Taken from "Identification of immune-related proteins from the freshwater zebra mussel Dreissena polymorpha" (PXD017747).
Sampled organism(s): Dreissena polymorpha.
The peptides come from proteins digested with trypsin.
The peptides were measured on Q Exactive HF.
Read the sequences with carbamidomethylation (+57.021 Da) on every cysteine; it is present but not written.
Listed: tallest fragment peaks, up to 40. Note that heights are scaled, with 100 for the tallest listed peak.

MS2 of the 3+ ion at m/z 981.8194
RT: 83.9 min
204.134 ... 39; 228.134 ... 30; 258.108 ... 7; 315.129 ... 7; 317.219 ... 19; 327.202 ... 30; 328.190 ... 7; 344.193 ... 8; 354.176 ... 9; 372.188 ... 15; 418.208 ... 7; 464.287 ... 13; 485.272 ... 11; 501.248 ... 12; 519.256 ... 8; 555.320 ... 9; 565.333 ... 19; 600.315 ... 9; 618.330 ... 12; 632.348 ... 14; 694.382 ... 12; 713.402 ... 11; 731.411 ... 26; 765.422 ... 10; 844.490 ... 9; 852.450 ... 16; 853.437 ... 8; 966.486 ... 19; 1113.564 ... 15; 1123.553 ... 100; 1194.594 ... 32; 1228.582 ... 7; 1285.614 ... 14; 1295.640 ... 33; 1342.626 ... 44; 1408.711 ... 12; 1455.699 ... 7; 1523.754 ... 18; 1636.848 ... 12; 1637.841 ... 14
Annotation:
204.134: y2 +GK
317.219: y3 +I
464.287: y4 +F
565.333: y5 +T
694.382: y6 +E
765.422: y7 +A
852.450: y8 +S
966.486: y9 +N
1113.564: y10 +F
1228.582: y11 +D
1285.614: y12 +G
1342.626: y13 +G
1455.699: y14 +L
485.272: b6
632.348: b7 +F
731.411: b8 +V
844.490: b9 +I
418.208: y8-NH3²⁺
713.402: b8-H2O
258.108: internal QE
315.129: internal GQE
Rank 1: ITGGGVFVIGQEQDSLGGDFNSAETFIGK
Estimated confidence: confident
Formula: C130H199N33O45 | Error: +2.2 ppm | Bonds covered: 17 of 28 | From protein: Sushi, von Willebrand factor type A, EGF and pentraxin domain-containing protein 1 (DPMN_082738, A0A9D3Y9T2) | Species: Dreissena polymorpha | Residues whose order the peaks leave open: I1-V6, G10-S15, G28-K29
Further peaks fit a co-eluting peptide: NIVLDLTAPSGITWGSYR (2+, m/z 982.02): b2 228.134, b3 327.202, y10 1123.553, y11 1194.594, y12 1295.640, y14 1523.754